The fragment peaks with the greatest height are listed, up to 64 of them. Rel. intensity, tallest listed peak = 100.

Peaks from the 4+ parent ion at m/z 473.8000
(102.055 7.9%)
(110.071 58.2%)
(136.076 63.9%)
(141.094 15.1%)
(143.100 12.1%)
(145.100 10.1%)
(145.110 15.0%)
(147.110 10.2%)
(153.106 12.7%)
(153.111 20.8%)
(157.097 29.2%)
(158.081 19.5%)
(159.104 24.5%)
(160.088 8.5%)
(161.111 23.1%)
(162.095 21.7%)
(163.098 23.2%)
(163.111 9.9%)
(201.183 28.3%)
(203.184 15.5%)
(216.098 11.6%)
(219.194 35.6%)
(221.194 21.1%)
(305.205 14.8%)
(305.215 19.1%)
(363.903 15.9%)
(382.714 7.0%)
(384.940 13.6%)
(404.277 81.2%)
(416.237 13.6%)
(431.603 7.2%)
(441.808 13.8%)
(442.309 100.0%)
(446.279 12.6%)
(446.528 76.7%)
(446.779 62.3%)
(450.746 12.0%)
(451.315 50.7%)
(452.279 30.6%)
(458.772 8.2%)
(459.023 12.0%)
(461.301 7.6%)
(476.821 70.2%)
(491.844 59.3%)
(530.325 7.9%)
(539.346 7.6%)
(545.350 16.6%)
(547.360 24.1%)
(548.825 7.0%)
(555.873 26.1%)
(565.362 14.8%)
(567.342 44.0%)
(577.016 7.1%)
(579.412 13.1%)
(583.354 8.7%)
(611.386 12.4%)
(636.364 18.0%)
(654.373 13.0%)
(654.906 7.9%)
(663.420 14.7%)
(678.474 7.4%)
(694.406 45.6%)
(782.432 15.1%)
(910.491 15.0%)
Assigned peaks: [(451.315, "y1+ +K(itraq8)"), (442.309, "y2++ +K(itraq8)"), (491.844, "y3++ +V"), (555.873, "y4++ +Q"), (663.420, "y6++ +SQ"), (404.277, "b1+ +(itraq8)-V"), (567.342, "b2+ +Y"), (654.373, "b3+ +S"), (782.432, "b4+ +Q"), (910.491, "b5+ +Q"), (547.360, "y4-NH3++"), (611.386, "y5-NH3++"), (654.906, "y6-NH3++"), (636.364, "b3-H2O+"), (539.346, "a2+"), (136.076, "Imm-Y"), (305.215, "tag ion")]
Interpretation: (itraq8)-VYSQQVK(itraq8)K(itraq8) (firm)
Mods: an iTRAQ 8-plex tag on the N-terminus, an iTRAQ 8-plex tag on K7 and an iTRAQ 8-plex tag on K8
Chemical formula: C65[13C]21H146N21[15N]3O22
Monoisotopic mass: 1891.1659 Da
Error: +2.6 ppm
Intensity explained: 38%
Stretches of unproven order: none

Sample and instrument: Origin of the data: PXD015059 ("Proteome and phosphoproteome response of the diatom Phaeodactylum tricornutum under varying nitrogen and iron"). Species sampled: Phaeodactylum tricornutum. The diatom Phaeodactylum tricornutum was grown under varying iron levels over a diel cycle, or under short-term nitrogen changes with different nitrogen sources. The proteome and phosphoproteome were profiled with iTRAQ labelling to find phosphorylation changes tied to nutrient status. The sample: material: cells; fraction: fraction 1. These spectra were measured on LTQ Orbitrap Velos.